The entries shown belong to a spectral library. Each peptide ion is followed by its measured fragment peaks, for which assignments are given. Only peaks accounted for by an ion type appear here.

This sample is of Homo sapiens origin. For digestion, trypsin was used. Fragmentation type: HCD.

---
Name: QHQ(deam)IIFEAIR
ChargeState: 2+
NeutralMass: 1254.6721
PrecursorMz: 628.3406
msms:
  110.071: 23.1  # imm(H)
  120.081: 5.4  # imm(F)
  158.091: 5.8  # y1-17
  175.118: 37.0  # y1
  248.113: 63.2  # b2-18
  249.097: 100.0  # b2-17
  266.123: 10.7  # b2
  359.239: 35.0  # y3
  377.155: 45.5  # b3-18
  378.137: 71.2  # b3-17
  395.165: 6.0  # b3
  488.280: 12.4  # y4
  490.240: 6.7  # b4-18
  491.224: 35.9  # b4-17
  619.332: 35.7  # parent-18^2
  619.834: 47.1  # parent-17^2
  635.348: 61.5  # y5
  748.429: 55.2  # y6
  861.510: 37.8  # y7
  972.548: 9.5  # y8-18
  990.563: 82.9  # y8
Assignment confidence: 0.99

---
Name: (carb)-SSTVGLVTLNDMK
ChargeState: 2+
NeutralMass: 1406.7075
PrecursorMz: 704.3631
msms:
  129.103: 9.7  # y1-18
  130.087: 2.2  # y1-17
  131.046: 13.1  # b1
  147.113: 9.9  # y1
  171.113: 2.0  # GL internal
  173.129: 10.5  # TV-28 internal
  187.145: 2.7  # TL-28 internal
  200.067: 7.6  # b2-18
  201.124: 6.3  # TV internal
  215.140: 5.4  # TL internal
  258.146: 4.8  # TVG internal
  270.182: 2.4  # VGL internal
  278.154: 20.7  # y2
  301.115: 100.0  # b3-18
  319.126: 19.3  # b3
  343.160: 2.5  # LND internal
  371.229: 5.4  # TVGL internal
  393.182: 10.2  # y3
  400.183: 45.6  # b4-18
  418.194: 8.7  # b4
  444.211: 7.8  # TLND internal
  457.205: 6.7  # b5-18
  475.216: 35.0  # b5
  490.198: 5.4  # y4-17
  507.224: 25.2  # y4
  588.302: 7.3  # b6
  620.311: 15.7  # y5
  721.357: 44.0  # y6
  820.424: 38.7  # y7
  933.507: 12.4  # y8
  972.516: 2.0  # y9-18
  973.500: 2.0  # y9-17
  990.531: 89.1  # y9
  1089.605: 15.8  # y10
Assignment confidence: 0.99